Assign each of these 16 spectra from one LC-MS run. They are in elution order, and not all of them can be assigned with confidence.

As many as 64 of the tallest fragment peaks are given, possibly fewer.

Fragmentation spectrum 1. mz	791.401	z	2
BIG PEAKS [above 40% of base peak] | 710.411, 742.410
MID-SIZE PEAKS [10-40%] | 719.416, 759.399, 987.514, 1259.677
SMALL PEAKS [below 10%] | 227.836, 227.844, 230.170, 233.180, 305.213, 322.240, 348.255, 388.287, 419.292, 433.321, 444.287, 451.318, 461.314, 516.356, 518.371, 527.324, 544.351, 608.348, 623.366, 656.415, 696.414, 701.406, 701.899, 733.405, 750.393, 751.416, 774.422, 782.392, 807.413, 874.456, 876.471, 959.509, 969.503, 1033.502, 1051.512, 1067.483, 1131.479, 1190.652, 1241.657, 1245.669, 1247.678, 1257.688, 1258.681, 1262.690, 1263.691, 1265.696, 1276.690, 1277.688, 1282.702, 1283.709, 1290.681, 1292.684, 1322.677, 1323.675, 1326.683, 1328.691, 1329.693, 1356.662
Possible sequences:
- (+304.21)-RM(+15.99)PS(+79.97)SGDK(+304.21) (70%)
- (+304.21)-RM(+15.99)PSS(+79.97)GDK(+304.21) (25%)
Too few site-determining ions to place the modification firmly.
Peak identities (best match):
305.213: cleaved tag
433.321: a1
451.318: y1
461.314: b1
544.351: b2-CH4SO
608.348: b2
623.366: y3
742.410: parent-H3PO4(2+)
759.399: parent-CH4SO(2+)
774.422: b4-H3PO4
782.392: parent-H2O(2+)
876.471: y6-H3PO4
1033.502: b7-H3PO4
1067.483: b7-CH4SO
1131.479: b7

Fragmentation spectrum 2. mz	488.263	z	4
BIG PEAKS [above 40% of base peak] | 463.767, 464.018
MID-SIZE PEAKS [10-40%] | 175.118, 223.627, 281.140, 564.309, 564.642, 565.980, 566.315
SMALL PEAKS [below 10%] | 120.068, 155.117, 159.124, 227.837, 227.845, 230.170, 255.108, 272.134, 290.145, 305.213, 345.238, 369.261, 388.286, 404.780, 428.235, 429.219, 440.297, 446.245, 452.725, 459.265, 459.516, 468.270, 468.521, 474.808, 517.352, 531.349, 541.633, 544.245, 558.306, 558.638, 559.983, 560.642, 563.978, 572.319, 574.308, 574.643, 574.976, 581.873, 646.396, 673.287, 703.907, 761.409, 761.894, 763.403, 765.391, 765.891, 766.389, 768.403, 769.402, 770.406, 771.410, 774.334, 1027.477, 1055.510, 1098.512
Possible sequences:
- (+304.21)-K(+304.21)AAS(+79.97)LTEDRDR (99%)
Peak identities:
175.118: y1
223.627: y3(2+)
272.134: y2-H2O
281.140: y4(2+)
290.145: y2
305.213: cleaved tag
369.261: b1(2+)
404.780: b2(2+)
428.235: y3-H2O
429.219: y3-NH3
440.297: b3(2+)
446.245: y3
452.725: y7(2+)
463.767: parent-H3PO4(4+)
464.018: parent-H3PO4(4+) isotope
474.808: b4-H3PO4(2+)
531.349: b5-H3PO4(2+)
544.245: y4-NH3
581.873: b6-H3PO4(2+)
646.396: b7-H3PO4(2+)
673.287: y5-NH3
703.907: b8-H3PO4(2+)
774.334: y6-NH3

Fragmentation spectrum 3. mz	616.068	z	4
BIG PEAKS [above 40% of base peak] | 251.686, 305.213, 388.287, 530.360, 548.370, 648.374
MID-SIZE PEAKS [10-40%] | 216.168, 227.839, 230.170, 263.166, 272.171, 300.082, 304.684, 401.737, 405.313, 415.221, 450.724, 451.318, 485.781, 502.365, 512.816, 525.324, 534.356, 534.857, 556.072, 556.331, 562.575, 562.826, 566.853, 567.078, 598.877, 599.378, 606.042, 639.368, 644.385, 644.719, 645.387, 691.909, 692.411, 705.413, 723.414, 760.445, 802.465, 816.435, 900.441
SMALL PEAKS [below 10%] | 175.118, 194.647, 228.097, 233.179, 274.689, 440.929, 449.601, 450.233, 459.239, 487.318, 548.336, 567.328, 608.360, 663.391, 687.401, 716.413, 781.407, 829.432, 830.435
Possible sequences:
- (+304.21)-K(+304.21)ASESTT(+79.97)PAPPT(+79.97)PRPR (80%)
- (+304.21)-K(+304.21)ASEST(+79.97)TPAPPT(+79.97)PRPR (15%)
Too few site-determining ions to place the modification firmly.
Peak identities (best match):
175.118: y1
263.166: y4(2+)
272.171: y2
304.684: y5-H3PO4(2+)
305.213: cleaved tag
401.737: y7-H3PO4(2+)
450.724: y7(2+)
485.781: y9-H3PO4(2+)
512.816: b4(2+)
525.324: y4
556.331: b5(2+)
608.360: y5-H3PO4
648.374: b7-H3PO4(2+)
705.413: y6-H3PO4
781.407: b9(2+)
802.465: y7-H3PO4
900.441: y7

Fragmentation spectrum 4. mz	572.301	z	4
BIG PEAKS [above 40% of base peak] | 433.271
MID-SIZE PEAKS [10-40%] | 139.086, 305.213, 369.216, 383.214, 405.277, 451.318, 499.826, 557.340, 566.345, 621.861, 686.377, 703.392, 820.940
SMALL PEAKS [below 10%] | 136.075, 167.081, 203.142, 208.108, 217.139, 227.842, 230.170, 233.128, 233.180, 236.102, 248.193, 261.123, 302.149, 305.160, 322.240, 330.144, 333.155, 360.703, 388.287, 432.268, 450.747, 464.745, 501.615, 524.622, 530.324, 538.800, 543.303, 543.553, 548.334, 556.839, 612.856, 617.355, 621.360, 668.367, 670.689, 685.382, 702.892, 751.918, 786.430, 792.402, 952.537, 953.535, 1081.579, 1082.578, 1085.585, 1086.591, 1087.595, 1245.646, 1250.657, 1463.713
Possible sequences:
- (+304.21)-QPSS(+79.97)PYEDK(+304.21)DK(+304.21) (99%)
Peak identities:
136.075: Y immonium
233.128: internal PY-CO
261.123: internal PY
305.213: cleaved tag
405.277: a1
433.271: b1
451.318: y1
499.826: y3(2+)
501.615: y7(3+)
530.324: b2
548.334: y2-H2O
557.340: y4(2+)
566.345: y2
612.856: y5-H2O(2+)
617.355: b3
621.861: y5(2+)
686.377: b4-H3PO4
703.392: y6(2+)
751.918: y7(2+)
786.430: y8-H3PO4(2+)
792.402: internal EDK(+304.21)D

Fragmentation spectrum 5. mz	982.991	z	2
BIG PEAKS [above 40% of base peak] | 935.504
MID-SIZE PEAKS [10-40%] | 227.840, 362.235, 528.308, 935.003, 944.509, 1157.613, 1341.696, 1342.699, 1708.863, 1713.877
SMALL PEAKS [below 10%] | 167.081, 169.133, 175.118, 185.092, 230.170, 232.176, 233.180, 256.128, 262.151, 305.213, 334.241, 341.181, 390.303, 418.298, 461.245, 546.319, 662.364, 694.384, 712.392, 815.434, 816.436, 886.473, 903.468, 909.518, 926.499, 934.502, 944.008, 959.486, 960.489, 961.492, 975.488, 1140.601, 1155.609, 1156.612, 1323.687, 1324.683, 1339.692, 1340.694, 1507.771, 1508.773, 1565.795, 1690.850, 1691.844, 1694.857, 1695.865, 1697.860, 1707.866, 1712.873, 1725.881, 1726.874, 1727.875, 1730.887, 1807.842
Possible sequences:
- (+304.21)-GPS(+79.97)PSPVGSPASVAQSR (70%)
- (+304.21)-GPSPS(+79.97)PVGSPASVAQSR (20%)
Too few site-determining ions to place the modification firmly.
Peak identities (best match):
175.118: y1
262.151: y2
305.213: cleaved tag
334.241: a1
362.235: b1
461.245: y4
528.308: b3-H3PO4
712.392: b5-H3PO4
815.434: y8
959.486: y10
1155.609: y12
1339.692: y14

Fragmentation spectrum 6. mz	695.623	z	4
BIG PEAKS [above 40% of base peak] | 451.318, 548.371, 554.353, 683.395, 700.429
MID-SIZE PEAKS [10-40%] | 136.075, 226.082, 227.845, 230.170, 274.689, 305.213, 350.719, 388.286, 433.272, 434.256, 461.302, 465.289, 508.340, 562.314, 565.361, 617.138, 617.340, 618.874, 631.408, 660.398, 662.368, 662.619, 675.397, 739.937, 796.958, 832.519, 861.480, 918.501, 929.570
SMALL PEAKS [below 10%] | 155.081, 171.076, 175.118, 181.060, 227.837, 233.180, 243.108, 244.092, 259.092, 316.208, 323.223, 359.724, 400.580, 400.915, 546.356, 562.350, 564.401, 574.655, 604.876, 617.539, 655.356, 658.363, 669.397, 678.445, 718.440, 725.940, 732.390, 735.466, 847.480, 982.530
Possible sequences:
- (+304.21)-EQLK(+304.21)EELNENQST(+79.97)PK(+304.21) (98%)
Peak identities:
226.082: internal NE-H2O
243.108: internal NQ
244.092: internal NE
259.092: internal EE
274.689: y2(2+)
305.213: cleaved tag
316.208: y3-H3PO4(2+)
359.724: y4-H3PO4(2+)
434.256: b1
451.318: y1
548.371: y2
554.353: b4(2+)
562.314: b2
562.350: internal K(+304.21)E
618.874: b5(2+)
631.408: y3-H3PO4
675.397: b3
683.395: b6(2+)
718.440: y4-H3PO4
739.937: b7(2+)
796.958: b8(2+)
861.480: b9(2+)
918.501: b10(2+)
982.530: b11(2+)

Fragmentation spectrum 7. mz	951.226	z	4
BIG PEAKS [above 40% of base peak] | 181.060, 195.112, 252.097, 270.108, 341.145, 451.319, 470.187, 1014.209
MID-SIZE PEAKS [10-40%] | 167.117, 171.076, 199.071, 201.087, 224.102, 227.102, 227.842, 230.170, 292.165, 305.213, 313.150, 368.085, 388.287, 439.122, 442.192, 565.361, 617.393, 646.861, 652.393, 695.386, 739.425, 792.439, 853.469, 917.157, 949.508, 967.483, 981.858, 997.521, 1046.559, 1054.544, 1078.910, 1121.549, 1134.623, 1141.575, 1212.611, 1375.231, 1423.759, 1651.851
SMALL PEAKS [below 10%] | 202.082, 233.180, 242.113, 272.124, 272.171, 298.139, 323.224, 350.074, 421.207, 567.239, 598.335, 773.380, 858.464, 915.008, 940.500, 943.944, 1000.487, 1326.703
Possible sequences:
- (+42.01)-S(+79.97)SAAEPPPPPPPESAPSK(+304.21)PAASIASGGSNSSNK(+304.21) (60%)
- (+42.01)-SS(+79.97)AAEPPPPPPPESAPSK(+304.21)PAASIASGGSNSSNK(+304.21) (40%)
Too few site-determining ions to place the modification firmly.
Peak identities (best match):
167.117: internal PP-CO
195.112: internal PP
199.071: b2-H3PO4
201.087: internal AE
202.082: internal SN
227.102: internal EP
270.108: b3-H3PO4
272.124: internal AAE
292.165: internal PPP
298.139: internal AEP
305.213: cleaved tag
341.145: b4-H3PO4
350.074: b3-H2O
368.085: b3
421.207: internal EPPP
439.122: b4
451.319: y1
470.187: b5-H3PO4
565.361: y2
567.239: b6-H3PO4
617.393: internal PSK(+304.21)
652.393: y3
695.386: y16(3+)
739.425: y4
853.469: y5
917.157: y23(3+)
940.500: y6
949.508: y24(3+)
981.858: y25(3+)
997.521: y7
1014.209: y26(3+)
1046.559: y27(3+)
1054.544: y8
1078.910: y28(3+)
1134.623: y18(2+)
1141.575: y9
1212.611: y10
1326.703: y22(2+)
1375.231: y23(2+)
1423.759: y24(2+)
1651.851: y15

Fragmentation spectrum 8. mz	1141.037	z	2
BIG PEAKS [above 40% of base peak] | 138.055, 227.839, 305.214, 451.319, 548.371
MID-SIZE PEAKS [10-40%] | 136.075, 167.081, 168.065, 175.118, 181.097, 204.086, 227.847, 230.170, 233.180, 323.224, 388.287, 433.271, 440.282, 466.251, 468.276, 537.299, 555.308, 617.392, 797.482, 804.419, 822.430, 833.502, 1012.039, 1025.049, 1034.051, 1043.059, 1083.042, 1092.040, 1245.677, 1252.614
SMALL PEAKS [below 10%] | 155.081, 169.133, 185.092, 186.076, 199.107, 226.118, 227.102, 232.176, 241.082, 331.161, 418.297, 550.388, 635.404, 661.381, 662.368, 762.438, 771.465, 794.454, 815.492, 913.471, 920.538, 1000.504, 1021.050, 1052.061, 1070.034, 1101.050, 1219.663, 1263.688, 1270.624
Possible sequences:
- (+304.21)-YSPTS(+79.97)PTYSPTS(+79.97)PK(+304.21) (40%)
- (+304.21)-YSPTS(+79.97)PTYS(+79.97)PTSPK(+304.21) (20%)
- (+304.21)-YSPTS(+79.97)PTYSPT(+79.97)SPK(+304.21) (20%)
- (+304.21)-YSPT(+79.97)SPTYSPTS(+79.97)PK(+304.21) (5%)
Too few site-determining ions to place the modification firmly.
Peak identities (best match):
136.075: Y immonium
305.214: cleaved tag
440.282: a1
451.319: y1
468.276: b1
537.299: b2-H2O
548.371: y2
555.308: b2
617.392: y3-H3PO4
815.492: y5-H3PO4
822.430: b5-H3PO4
913.471: y5
1000.504: y6
1092.040: parent-H3PO4(2+)
1263.688: y9-H3PO4
1270.624: b9-H3PO4

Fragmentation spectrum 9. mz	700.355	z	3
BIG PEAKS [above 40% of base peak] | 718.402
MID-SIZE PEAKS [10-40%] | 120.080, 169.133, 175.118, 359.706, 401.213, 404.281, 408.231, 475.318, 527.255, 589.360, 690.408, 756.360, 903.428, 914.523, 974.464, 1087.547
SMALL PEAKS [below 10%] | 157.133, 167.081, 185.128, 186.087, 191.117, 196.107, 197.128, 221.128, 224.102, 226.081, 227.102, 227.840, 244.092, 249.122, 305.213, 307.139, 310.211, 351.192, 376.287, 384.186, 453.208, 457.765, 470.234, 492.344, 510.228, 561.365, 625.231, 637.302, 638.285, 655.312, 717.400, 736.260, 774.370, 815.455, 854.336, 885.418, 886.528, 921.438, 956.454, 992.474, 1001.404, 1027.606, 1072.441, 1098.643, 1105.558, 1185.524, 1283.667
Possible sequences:
- (+304.21)-VANEPVLAFTQGS(+79.97)PER (99%)
Peak identities:
120.080: F immonium
157.133: internal LA-CO
169.133: internal PV-CO
175.118: y1
185.128: internal LA
186.087: internal AN
197.128: internal PV
221.128: internal FT-CO
226.081: internal NE-H2O
227.102: internal EP
244.092: internal NE
249.122: internal FT
305.213: cleaved tag
310.211: internal PVL
376.287: a1
384.186: y3-NH3
401.213: y3
404.281: b1
470.234: y4-H3PO4
475.318: b2
527.255: y5-H3PO4
561.365: a3
589.360: b3
625.231: y5
655.312: y6-H3PO4
690.408: a4
718.402: b4
736.260: y6-NH3
756.360: y7-H3PO4
815.455: b5
854.336: y7
886.528: a6
903.428: y8-H3PO4
914.523: b6
974.464: y9-H3PO4
1001.404: y8
1027.606: b7
1072.441: y9
1087.547: y10-H3PO4
1098.643: b8
1185.524: y10
1283.667: y12-H3PO4

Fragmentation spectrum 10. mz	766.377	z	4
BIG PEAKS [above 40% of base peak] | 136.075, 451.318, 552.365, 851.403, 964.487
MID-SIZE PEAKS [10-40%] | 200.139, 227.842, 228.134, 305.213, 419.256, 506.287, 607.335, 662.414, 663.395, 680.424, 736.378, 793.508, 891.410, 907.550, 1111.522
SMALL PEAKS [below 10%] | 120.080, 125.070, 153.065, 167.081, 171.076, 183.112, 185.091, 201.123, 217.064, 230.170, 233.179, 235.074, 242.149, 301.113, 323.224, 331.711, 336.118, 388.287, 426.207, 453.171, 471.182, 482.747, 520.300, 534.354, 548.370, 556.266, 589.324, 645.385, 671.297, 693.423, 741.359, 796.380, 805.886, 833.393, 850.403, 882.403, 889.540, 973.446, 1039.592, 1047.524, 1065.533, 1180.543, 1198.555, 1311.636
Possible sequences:
- (+304.21)-NSTEDIM(+15.99)SLS(+79.97)TQGDYINLQTK(+304.21) (70%)
- (+304.21)-NSTEDIM(+15.99)SLST(+79.97)QGDYINLQTK(+304.21) (30%)
Too few site-determining ions to place the modification firmly.
Peak identities (best match):
136.075: Y immonium
183.112: internal SL-H2O
200.139: internal IN-CO
201.123: internal SL
217.064: internal M(+15.99)S-H2O
228.134: internal IN
235.074: internal M(+15.99)S
242.149: internal LQ
301.113: internal QGD
305.213: cleaved tag
331.711: y3-H2O(2+)
336.118: internal GDY
419.256: b1
451.318: y1
506.287: b2
534.354: y2-H2O
552.365: y2
589.324: b3-H2O
607.335: b3
662.414: y3-H2O
663.395: y3-NH3
680.424: y3
736.378: b4
793.508: y4
833.393: b5-H2O
851.403: b5
889.540: y5-H2O
907.550: y5
964.487: b6
1047.524: b7-CH4SO
1111.522: b7
1180.543: b8-H2O
1198.555: b8
1311.636: b9

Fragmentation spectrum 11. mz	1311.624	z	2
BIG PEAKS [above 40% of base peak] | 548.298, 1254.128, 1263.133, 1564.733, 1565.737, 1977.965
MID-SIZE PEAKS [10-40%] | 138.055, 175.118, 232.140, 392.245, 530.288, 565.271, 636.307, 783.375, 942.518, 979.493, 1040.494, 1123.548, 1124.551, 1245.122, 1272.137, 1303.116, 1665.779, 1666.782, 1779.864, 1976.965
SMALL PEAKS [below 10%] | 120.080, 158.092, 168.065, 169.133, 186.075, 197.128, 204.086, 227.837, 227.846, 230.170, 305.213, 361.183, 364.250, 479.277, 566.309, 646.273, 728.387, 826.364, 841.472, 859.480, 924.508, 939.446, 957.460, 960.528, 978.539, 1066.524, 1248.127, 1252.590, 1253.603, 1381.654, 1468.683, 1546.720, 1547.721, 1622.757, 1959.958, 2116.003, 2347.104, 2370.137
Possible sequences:
- (+304.21)-SSS(+79.97)PTLTPSQEGSPVFAGFEGR (99%)
Peak identities:
120.080: F immonium
158.092: y1-NH3
169.133: internal PV-CO
175.118: y1
197.128: internal PV
232.140: y2
305.213: cleaved tag
361.183: y3
364.250: a1
392.245: b1
479.277: b2
548.298: b3-H3PO4
565.271: y5
636.307: y6
646.273: b3
783.375: y7
826.364: b5-H2O
859.480: b6-H3PO4
939.446: b6-H2O
957.460: b6
960.528: b7-H3PO4
979.493: y9
1040.494: b7-H2O
1066.524: y10
1123.548: y11
1124.551: y11 isotope
1252.590: y12
1253.603: y12 isotope
1303.116: parent-NH3(2+)
1546.720: y15-H2O
1547.721: y15-H2O isotope
1564.733: y15
1565.737: y15 isotope
1665.779: y16
1976.965: y19

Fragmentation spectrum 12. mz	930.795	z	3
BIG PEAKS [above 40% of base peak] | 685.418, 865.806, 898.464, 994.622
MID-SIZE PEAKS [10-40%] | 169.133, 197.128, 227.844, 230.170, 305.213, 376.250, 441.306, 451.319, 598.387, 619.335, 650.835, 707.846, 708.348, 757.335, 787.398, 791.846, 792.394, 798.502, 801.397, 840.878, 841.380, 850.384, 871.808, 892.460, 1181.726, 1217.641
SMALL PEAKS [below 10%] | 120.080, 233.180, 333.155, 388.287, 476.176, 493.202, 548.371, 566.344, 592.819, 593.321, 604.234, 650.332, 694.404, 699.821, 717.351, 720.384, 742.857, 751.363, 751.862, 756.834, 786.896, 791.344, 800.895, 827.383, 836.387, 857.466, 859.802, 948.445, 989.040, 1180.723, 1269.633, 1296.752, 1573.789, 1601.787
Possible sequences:
- (+304.21)-AQDTIS(+79.97)RGS(+79.97)DDSVPVISFK(+304.21) (90%)
Peak identities:
120.080: F immonium
305.213: cleaved tag
376.250: b1
451.319: y1
598.387: y2
619.335: b3
685.418: y3
720.384: b4
756.834: b11-H3PO4(2+)
798.502: y4
994.622: y6
1180.723: y8
1181.726: y8 isotope

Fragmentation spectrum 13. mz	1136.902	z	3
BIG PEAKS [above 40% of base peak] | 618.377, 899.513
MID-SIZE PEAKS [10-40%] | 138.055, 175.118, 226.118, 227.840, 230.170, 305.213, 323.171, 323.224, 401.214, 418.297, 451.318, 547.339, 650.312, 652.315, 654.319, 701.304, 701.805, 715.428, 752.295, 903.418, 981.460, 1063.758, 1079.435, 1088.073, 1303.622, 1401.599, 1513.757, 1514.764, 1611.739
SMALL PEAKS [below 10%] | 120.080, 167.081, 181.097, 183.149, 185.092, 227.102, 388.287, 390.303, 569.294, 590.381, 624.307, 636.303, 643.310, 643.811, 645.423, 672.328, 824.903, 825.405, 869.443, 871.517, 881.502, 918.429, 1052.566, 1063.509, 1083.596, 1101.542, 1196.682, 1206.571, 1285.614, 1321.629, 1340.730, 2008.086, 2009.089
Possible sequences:
- (+304.21)-LEAPPSPSLGSGLGTEPLPPQPTEPSS(+79.97)PER (85%)
- (+304.21)-LEAPPSPSLGSGLGTEPLPPQPTEPS(+79.97)SPER (15%)
Too few site-determining ions to place the modification firmly.
Peak identities (best match):
167.081: internal PS-H2O
175.118: y1
185.092: internal PS
226.118: internal PQ
227.102: internal EP
305.213: cleaved tag
323.171: internal PPQ
390.303: a1
401.214: y3
418.297: b1
547.339: b2
590.381: a3
618.377: b3
650.312: internal PPQPTE
652.315: y12-H3PO4(2+)
654.319: y6-H3PO4
701.304: y12(2+)
701.805: y12(2+) isotope
715.428: b4
752.295: y6
871.517: a6
881.502: b6-H2O
899.513: b6
981.460: y9-H3PO4
1079.435: y9
1083.596: b8
1196.682: b9
1206.571: y11-H3PO4
1303.622: y12-H3PO4
1340.730: b11
1401.599: y12
1513.757: y14-H3PO4
1514.764: y14-H3PO4 isotope
1611.739: y14
2008.086: b18
2009.089: b18 isotope

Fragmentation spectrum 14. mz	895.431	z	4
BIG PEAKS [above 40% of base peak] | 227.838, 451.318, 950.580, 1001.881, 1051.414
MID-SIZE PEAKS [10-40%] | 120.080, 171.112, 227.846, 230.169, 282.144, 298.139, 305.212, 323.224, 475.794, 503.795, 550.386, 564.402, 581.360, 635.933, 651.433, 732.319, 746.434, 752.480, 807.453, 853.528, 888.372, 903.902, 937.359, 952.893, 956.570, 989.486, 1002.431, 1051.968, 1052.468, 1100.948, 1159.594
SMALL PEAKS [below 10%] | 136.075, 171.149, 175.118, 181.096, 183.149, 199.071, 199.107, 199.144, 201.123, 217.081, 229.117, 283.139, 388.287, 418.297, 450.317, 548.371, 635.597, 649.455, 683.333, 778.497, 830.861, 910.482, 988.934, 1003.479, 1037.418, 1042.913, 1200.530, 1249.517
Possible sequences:
- (+304.21)-TLFEDRDS(+79.97)DS(+79.97)QDEVVVESLPTTSIK(+304.21) (95%)
Peak identities:
120.080: F immonium
171.112: internal PT-CO
171.149: internal VV-CO
181.096: internal PT-H2O
199.071: internal ES-H2O
199.107: internal PT
199.144: internal VV
201.123: internal SL
217.081: internal ES
229.117: internal EV
305.212: cleaved tag
451.318: y1
475.794: y6(2+)
564.402: y2
651.433: y3
683.333: b9-H3PO4(2+)
732.319: b9(2+)
752.480: y4
830.861: b11-H3PO4(2+)
853.528: y5
888.372: b12-H3PO4(2+)
910.482: b5
937.359: b12(2+)
950.580: y6
952.893: b13-H3PO4(2+)
1001.881: b13(2+)
1002.431: b14-H3PO4(2+)
1051.414: b14(2+)
1051.968: b15-H3PO4(2+)
1052.468: b15-H3PO4(2+) isotope
1100.948: b15(2+)
1249.517: b18-H2O(2+)

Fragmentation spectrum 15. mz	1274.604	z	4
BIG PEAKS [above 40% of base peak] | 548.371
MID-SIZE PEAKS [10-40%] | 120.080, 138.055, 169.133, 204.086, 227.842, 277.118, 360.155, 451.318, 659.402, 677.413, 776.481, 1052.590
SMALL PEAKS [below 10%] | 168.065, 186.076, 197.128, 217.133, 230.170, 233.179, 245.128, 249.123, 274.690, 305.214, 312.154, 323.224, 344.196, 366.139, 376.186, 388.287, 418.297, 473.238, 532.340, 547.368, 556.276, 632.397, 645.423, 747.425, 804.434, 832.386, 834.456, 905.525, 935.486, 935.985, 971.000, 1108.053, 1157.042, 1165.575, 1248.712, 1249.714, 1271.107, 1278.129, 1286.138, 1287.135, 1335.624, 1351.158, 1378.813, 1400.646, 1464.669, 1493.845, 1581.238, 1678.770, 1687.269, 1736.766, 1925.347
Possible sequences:
- (+304.21)-LNLGK(+304.21)EDDSSSDS(+79.97)FENLEEESNESGSPFDPVFEVEPK(+304.21) (70%)
- (+304.21)-LNLGK(+304.21)EDDSSS(+79.97)DSFENLEEESNESGSPFDPVFEVEPK(+304.21) (10%)
- (+304.21)-LNLGK(+304.21)EDDSSSDSFENLEEESNESGS(+79.97)PFDPVFEVEPK(+304.21) (5%)
Too few site-determining ions to place the modification firmly.
Peak identities (best match):
120.080: F immonium
169.133: internal PV-CO
197.128: internal PV
217.133: internal PF-CO
245.128: internal PF
249.123: internal FE-CO
274.690: y2(2+)
277.118: internal FE
305.214: cleaved tag
312.154: internal DPV
344.196: internal PVF
360.155: internal PFD
376.186: internal VFE
418.297: b1
451.318: y1
473.238: internal PVFE
532.340: b2
548.371: y2
556.276: internal PFDPV
632.397: b6(2+)
645.423: b3
659.402: y3-H2O
677.413: y3
747.425: b8(2+)
776.481: y4
804.434: y11(2+)
834.456: b10(2+)
905.525: y5
935.486: b12(2+)
935.985: b12(2+) isotope
1052.590: y6
1108.053: b15-H3PO4(2+)
1157.042: b15(2+)
1248.712: y8
1249.714: y8 isotope
1286.138: b18-H3PO4(2+)
1378.813: b7
1493.845: b8

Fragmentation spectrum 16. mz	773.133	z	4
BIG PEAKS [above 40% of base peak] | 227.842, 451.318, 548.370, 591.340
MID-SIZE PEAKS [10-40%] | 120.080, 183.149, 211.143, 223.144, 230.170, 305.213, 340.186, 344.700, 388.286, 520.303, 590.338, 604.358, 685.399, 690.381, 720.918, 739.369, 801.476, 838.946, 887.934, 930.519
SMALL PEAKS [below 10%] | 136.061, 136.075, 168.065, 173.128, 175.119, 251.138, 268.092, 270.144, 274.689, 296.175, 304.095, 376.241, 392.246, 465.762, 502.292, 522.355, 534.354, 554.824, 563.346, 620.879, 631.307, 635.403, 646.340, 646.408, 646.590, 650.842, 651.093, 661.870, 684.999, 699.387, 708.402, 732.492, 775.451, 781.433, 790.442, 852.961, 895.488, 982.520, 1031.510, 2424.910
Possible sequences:
- (+304.21)-SQAPLESS(+79.97)LDSLGDVFLDS(+79.97)GRK(+304.21) (40%)
- (+304.21)-SQAPLESSLDS(+79.97)LGDVFLDS(+79.97)GRK(+304.21) (30%)
- (+304.21)-SQAPLES(+79.97)SLDSLGDVFLDS(+79.97)GRK(+304.21) (25%)
Too few site-determining ions to place the modification firmly.
Peak identities (best match):
120.080: F immonium
305.213: cleaved tag
340.186: internal PLE
392.246: b1
451.318: y1
502.292: b2-H2O
520.303: b2
554.824: y7-H3PO4(2+)
563.346: a3
591.340: b3
604.358: y8-H3PO4(2+)
661.870: y9-H3PO4(2+)
690.381: y10-H3PO4(2+)
739.369: y10(2+)
790.442: y12-H3PO4(2+)
801.476: b5
887.934: y13-H2O(2+)
930.519: b6
1031.510: y16-H3PO4(2+)

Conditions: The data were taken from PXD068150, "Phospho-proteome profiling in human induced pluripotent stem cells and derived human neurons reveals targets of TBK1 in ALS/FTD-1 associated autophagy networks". Species of origin: Homo sapiens. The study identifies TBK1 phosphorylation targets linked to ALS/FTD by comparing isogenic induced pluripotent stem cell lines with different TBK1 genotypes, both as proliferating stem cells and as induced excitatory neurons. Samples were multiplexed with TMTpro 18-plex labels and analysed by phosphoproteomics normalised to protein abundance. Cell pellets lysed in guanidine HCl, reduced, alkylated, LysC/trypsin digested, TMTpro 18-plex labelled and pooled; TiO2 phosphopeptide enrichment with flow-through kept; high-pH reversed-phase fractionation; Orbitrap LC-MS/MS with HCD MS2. The sample: method: TMTpro 18-plex, Orbitrap HCD MS2. Enzyme: trypsin. Fragmentation mode: HCD.